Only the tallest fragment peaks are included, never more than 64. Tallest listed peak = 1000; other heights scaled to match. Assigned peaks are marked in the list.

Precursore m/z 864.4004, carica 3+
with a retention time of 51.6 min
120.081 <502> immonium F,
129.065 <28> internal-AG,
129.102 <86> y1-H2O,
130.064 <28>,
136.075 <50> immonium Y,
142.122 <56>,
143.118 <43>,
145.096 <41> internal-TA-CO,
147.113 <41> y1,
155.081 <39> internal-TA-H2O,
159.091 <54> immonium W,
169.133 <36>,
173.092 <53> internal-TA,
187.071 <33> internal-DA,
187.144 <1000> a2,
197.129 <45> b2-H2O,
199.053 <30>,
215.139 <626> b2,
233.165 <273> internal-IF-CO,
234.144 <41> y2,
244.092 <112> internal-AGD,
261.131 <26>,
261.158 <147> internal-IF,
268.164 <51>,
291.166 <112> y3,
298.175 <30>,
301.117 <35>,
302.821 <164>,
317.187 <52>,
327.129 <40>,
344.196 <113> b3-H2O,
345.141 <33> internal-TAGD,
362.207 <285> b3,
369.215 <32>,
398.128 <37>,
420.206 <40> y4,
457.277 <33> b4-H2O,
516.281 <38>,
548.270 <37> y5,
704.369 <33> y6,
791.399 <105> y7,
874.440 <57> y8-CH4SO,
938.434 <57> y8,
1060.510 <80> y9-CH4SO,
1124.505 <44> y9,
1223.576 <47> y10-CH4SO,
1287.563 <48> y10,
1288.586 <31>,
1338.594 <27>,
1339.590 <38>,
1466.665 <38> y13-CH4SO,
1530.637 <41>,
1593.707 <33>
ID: TIFLTAGDAGNGADYWM[+15.9949]SRQEGSK
Reliability: near certain
Precursor mass error: +1.4 ppm; Cleavages seen: 12 of 23; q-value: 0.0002; Neutral mass: 2590.179 Da; Order not fixed by the main ion series: T1-I2, L4-D14

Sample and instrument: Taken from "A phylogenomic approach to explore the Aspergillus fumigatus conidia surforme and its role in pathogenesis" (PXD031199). Cleaved with trypsin. MS instrument: Q Exactive HF.